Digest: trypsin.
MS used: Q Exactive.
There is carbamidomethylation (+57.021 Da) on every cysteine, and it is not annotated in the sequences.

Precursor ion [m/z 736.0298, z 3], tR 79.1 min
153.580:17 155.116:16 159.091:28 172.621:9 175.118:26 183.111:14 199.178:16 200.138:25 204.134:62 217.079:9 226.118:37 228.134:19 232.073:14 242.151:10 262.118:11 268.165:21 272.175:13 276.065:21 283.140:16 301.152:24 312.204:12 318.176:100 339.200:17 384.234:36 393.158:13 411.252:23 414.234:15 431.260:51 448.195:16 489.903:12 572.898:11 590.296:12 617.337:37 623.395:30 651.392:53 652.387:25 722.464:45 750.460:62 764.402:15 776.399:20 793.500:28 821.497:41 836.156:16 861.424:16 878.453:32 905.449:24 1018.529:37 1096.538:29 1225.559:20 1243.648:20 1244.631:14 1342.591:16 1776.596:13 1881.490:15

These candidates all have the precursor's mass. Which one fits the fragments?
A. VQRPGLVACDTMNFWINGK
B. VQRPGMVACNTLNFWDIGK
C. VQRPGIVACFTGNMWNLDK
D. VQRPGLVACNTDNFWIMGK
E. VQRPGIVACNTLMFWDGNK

It is A, VQRPGLVACDTMNFWINGK.

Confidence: 0.99
Annotated peaks: y(2) 204.13; y(3) 318.18; y(4) 431.26; y(5) 617.34; y(6) 764.40; y(7) 878.45; y(10) 1225.56; b(2) 228.13; b(3) 384.23; b(6) 651.39; b(7) 750.46; b(8) 821.50; b(8)++ 411.25; y(3)-NH3 301.15; y(4)-NH3 414.23; y(7)-NH3 861.42; b(11)-H2O++ 590.30; a(2) 200.14; a(6) 623.40; a(7) 722.46; a(8) 793.50; int. DT 217.08; int. AC 232.07; int. NF 262.12; int. PGL 268.17; int. CD 276.07; int. MNF 393.16; int. NFW 448.20; imm(W) 159.09